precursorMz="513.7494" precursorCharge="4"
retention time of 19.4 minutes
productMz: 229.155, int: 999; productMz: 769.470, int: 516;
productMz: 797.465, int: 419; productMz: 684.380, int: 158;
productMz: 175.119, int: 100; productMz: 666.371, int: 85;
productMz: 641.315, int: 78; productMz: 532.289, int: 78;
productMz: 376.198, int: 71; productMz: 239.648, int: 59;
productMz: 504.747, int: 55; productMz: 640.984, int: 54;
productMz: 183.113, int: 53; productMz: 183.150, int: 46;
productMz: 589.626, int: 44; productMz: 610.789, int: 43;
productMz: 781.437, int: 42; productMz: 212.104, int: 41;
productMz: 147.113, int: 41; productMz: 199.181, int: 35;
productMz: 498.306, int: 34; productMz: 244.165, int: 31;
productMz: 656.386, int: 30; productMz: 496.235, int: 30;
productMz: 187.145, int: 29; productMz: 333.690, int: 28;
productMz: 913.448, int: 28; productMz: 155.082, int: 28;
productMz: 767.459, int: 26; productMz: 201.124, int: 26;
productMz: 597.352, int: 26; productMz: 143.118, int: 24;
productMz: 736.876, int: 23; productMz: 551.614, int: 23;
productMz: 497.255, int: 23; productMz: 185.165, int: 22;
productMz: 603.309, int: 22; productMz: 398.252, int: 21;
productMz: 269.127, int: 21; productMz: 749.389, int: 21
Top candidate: MGPNYLRPDQETGDRFR - probable
Mods: none | Formula: C87H134N28O28S | Calculated mass: 2050.9643 Da | Precursor error: +2.0 ppm | Backbone bonds with an ion: 9 of 16 | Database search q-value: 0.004 | Taxon: Nitrospira moscoviensis | Observed mass: 2050.968 Da | Specificity: one end was not made by the enzyme | Order taken from the database: G2-P3, L6-R7, P8-D9, Q10-E11, T12-D14, R15-F16
Labelled peaks:
productMz: 229.155, int: 999, ion: n/a; productMz: 769.470, int: 516, ion: n/a;
productMz: 797.465, int: 419, ion: n/a; productMz: 684.380, int: 158, ion: n/a;
productMz: 175.119, int: 100, ion: y1; productMz: 666.371, int: 85, ion: n/a;
productMz: 641.315, int: 78, ion: y16^3 M+1; productMz: 532.289, int: 78, ion: n/a;
productMz: 376.198, int: 71, ion: y6^2; productMz: 239.648, int: 59, ion: y3^2;
productMz: 504.747, int: 55, ion: y8^2; productMz: 640.984, int: 54, ion: y16^3;
productMz: 183.113, int: 53, ion: n/a; productMz: 183.150, int: 46, ion: n/a;
productMz: 589.626, int: 44, ion: y14^3; productMz: 610.789, int: 43, ion: y10^2;
productMz: 781.437, int: 42, ion: n/a; productMz: 212.104, int: 41, ion: n/a;
productMz: 147.113, int: 41, ion: n/a; productMz: 199.181, int: 35, ion: n/a;
productMz: 498.306, int: 34, ion: n/a; productMz: 244.165, int: 31, ion: n/a;
productMz: 656.386, int: 30, ion: n/a; productMz: 496.235, int: 30, ion: y8-NH3^2;
productMz: 187.145, int: 29, ion: n/a; productMz: 333.690, int: 28, ion: n/a;
productMz: 913.448, int: 28, ion: n/a; productMz: 155.082, int: 28, ion: n/a;
productMz: 767.459, int: 26, ion: n/a; productMz: 201.124, int: 26, ion: n/a;
productMz: 597.352, int: 26, ion: n/a; productMz: 143.118, int: 24, ion: n/a;
productMz: 736.876, int: 23, ion: n/a; productMz: 551.614, int: 23, ion: y13^3;
productMz: 497.255, int: 23, ion: y12^3; productMz: 185.165, int: 22, ion: n/a;
productMz: 603.309, int: 22, ion: n/a; productMz: 398.252, int: 21, ion: n/a;
productMz: 269.127, int: 21, ion: n/a; productMz: 749.389, int: 21, ion: n/a

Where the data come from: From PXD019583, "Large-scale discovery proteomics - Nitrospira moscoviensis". The biological source of the sample is Nitrospira moscoviensis. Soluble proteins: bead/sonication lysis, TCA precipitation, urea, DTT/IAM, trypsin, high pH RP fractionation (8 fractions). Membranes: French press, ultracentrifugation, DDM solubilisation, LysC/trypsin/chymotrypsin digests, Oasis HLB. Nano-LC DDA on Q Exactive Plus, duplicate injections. Sample conditions: strain: M-1; genome: NZ_CP011801.1; material: cells; medium: NOB mineral salts medium with nitrite; setting: membrane bioreactor, steady state; extract: membrane protein fraction (DDM solubilised). Proteolysis: trypsin.